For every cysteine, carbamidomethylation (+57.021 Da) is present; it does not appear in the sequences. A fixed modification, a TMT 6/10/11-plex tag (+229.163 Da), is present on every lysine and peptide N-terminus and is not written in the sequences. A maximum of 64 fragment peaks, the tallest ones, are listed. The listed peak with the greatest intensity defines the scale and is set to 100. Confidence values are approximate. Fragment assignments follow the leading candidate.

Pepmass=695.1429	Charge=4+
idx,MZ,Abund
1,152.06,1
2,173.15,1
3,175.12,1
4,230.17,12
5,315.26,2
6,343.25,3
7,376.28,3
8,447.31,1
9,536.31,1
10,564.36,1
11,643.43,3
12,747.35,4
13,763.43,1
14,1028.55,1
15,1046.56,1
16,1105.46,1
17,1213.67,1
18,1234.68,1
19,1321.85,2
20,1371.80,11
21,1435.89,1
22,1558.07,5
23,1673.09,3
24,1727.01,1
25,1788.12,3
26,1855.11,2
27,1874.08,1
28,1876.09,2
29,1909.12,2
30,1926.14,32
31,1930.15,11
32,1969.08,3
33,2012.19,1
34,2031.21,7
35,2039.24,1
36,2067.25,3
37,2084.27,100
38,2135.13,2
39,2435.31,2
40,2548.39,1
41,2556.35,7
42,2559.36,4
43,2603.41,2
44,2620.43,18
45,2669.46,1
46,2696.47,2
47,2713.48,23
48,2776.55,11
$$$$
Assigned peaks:
376.28 → y1
447.31 → y2
643.43 → y4
1558.07 → y8
1673.09 → y9
1788.12 → y10
2031.21 → y13
2435.31 → y16
343.25 → b1
747.35 → b4
1105.46 → b8
2135.13 → b13
315.26 → a1
230.17 → cleaved tag
Possible sequences: {"ICEN[Deamidated]GADDDKLSKPVAK": "90%"}
Mass error: -1.0 ppm
Bond coverage: 8 of 16
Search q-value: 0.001
Stretches of unproven order: C2-N4, G5-D7, K10-K13, P14-V15

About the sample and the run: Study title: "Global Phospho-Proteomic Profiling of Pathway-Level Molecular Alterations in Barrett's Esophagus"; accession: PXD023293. The analysed material came from Homo sapiens. Sample details: material: esophageal biopsy; multiplexed: Barrett's esophagus, paired adjacent normal and non-Barrett's control biopsies. Digestion was done with trypsin. Analysis was carried out on Q Exactive HF-X. Processing: isotope clusters collapsed and converted to charge 1; other peaks left as measured.